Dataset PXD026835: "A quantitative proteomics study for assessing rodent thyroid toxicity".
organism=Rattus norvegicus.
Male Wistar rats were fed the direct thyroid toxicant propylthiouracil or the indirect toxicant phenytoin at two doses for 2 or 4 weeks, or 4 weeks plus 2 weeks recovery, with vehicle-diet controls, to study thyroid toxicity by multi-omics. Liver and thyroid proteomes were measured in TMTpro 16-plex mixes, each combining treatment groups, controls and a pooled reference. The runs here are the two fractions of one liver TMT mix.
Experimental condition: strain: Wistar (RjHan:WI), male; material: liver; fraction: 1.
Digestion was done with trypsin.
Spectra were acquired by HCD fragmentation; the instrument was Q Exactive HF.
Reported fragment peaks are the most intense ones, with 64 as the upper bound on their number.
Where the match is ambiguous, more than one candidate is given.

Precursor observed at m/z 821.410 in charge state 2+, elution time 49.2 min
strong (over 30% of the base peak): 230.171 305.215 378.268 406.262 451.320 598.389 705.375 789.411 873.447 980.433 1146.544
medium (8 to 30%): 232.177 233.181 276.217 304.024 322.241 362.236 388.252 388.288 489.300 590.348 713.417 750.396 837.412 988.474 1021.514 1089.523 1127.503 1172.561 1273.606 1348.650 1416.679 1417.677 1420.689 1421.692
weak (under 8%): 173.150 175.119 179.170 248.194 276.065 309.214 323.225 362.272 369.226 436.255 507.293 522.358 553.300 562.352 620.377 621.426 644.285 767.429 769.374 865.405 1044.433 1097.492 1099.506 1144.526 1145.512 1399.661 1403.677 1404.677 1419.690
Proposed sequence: (tmtpro)-TM(ox)TDC(cam)DFK(tmtpro), confident, 99%
Formula: C57[13C]14H114N12[15N]4O23S2
Calculated mass: 1640.8035 Da
Intensity explained: 55%
Backbone bonds with an ion: 7 of 7
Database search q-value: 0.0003
Species: Rattus norvegicus
Precursor neutral mass: 1640.805 Da
Peaks accounted for: 598.389 y2 | 451.320 y1 | 406.262 b1 | 980.433 b6-CH4SO | 305.215 intact tag | 705.375 b4-CH4SO | 873.447 y4 | 378.268 a1 | 789.411 parent-CH4SO^2+ | 988.474 y5 | 713.417 y3 | 489.300 b2-CH4SO | 1172.561 y7-CH4SO | 1127.503 b7-CH4SO | 590.348 b3-CH4SO | 1089.523 y6 | 769.374 b4 | 865.405 b5-CH4SO | 1044.433 b6 | 553.300 b2